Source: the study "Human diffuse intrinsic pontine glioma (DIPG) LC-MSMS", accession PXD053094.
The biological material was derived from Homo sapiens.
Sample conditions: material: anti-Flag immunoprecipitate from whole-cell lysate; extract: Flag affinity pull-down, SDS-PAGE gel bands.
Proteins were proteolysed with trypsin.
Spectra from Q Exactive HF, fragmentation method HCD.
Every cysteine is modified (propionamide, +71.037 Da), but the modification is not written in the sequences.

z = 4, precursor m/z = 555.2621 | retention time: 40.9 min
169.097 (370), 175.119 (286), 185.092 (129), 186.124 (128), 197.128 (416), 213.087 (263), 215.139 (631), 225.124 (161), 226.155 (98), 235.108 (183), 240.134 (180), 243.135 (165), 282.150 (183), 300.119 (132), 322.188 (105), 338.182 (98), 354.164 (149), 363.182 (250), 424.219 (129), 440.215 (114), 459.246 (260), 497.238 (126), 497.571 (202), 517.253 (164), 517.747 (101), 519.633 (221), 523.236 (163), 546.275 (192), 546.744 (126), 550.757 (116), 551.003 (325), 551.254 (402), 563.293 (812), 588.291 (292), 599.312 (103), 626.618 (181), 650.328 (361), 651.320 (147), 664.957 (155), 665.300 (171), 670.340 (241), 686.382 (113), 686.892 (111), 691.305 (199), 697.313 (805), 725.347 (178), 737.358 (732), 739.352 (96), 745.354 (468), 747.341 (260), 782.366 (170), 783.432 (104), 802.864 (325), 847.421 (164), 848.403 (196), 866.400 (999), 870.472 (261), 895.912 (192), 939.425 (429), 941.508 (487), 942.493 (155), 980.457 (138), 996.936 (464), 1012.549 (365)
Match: KPDSWDGNREPGPGHEHFR 99%
Modifications: none | Formula: C96H136N32O30 | Theoretical neutral mass: 2217.0100 Da | Error: +4.2 ppm | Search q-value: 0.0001 | Protein: pre-mRNA 3' end processing protein WDR33 (WDR33, Q9C0J8) | Position in protein: 1178-1196 | Neutral mass: 2217.019 Da | Order not shown by the fragments: G7-E10, P11-G12
Labelled peaks:
175.119 → y(1)
226.155 → b(2)
300.119 → internal PDS
322.188 → y(2)
363.182 → y(5)^2
440.215 → y(7)^2
459.246 → y(3)
497.238 → y(13)^3
497.571 → y(13)^3 iso1
517.253 → y(9)^2
523.236 → y(18)^4
550.757 → precursor-H2O^4
551.003 → precursor-NH3^4
551.254 → precursor-NH3^4 iso1
588.291 → y(4)
626.618 → y(16)^3
664.957 → y(17)^3
697.313 → y(18)^3
725.347 → y(5)
745.354 → y(13)^2
747.341 → b(14)^2
782.366 → y(6)
802.864 → y(14)^2
895.912 → y(15)^2
939.425 → y(16)^2
996.936 → y(17)^2